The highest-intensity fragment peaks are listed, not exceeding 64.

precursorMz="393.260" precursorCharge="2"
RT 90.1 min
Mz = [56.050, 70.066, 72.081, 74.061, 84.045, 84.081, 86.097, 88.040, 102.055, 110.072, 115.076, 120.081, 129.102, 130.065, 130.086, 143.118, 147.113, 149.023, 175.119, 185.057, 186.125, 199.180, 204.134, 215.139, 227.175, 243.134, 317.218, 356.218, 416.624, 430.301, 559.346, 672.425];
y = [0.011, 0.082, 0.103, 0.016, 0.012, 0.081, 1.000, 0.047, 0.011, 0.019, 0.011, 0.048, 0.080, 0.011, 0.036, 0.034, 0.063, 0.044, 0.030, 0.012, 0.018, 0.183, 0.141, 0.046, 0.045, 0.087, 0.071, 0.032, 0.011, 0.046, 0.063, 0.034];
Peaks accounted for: {"immonium E-H2O": 84.045, "immonium K-NH3": 84.081, "immonium L/I": 86.097, "immonium E": 102.055, "y1-H2O": 129.102, "y1-NH3": 130.086, "y1": 147.113, "y2-H2O": 186.125, "a2": 199.180, "y2": 204.134, "internal LE-CO": 215.139, "b2": 227.175, "internal LE": 243.134, "y3": 317.218, "b3": 356.218, "y4": 430.301, "y5": 559.346, "y6": 672.425}
Peptide matches:
1) LLELLGK (75%)
2) LIELLGK (20%)
The sequence fits with Ile and with Leu.

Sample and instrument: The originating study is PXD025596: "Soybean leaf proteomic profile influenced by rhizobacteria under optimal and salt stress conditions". Origin (species): Glycine max. The sample: material: leaf; setting: growth chamber, vermiculite; time: 28 days after planting. The proteins underwent trypsin digestion. Measurements were performed with Q Exactive HF as the instrument.